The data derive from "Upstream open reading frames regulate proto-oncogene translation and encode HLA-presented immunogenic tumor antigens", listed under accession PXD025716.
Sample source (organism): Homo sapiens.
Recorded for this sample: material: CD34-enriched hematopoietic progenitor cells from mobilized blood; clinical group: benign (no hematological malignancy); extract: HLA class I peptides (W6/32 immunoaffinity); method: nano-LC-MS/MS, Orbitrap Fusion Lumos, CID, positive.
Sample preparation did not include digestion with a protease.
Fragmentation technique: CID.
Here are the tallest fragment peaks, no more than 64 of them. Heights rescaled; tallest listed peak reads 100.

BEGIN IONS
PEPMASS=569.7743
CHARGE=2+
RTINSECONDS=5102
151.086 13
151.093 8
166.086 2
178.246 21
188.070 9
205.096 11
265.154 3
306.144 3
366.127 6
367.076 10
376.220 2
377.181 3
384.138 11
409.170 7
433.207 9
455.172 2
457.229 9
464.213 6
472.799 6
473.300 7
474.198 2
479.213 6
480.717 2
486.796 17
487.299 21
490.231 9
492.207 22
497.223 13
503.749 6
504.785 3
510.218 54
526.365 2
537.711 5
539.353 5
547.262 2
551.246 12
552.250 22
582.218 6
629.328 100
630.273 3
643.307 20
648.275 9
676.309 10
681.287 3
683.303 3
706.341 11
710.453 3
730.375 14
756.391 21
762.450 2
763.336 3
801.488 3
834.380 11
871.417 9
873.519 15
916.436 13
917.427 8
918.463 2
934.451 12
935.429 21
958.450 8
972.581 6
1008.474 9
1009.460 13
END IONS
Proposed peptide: SSYATPVDLW (highly likely, 90%)
Explained intensity: 37%
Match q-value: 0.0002
Protein: Cyclin-dependent kinase 6 (CDK6, Q00534)
Location: 194-203
Precursor neutral mass: 1137.534 Da
Order not fixed by the main ion series: S1-A4, P6-V7, D8-L9
Peaks accounted for:
205.096 → y1
409.170 → b4
433.207 → y3
492.207 → b5-H2O
510.218 → b5
629.328 → y5
706.341 → b7
730.375 → y6
916.436 → b9-H2O
934.451 → b9
Further peaks fit a co-eluting peptide: QTLM(+15.99)WSATW/2 at m/z 570.26, with y2 306.144, y3 377.181, y4 464.213, b4 490.231, b5 676.309, b7 834.380, b8 935.429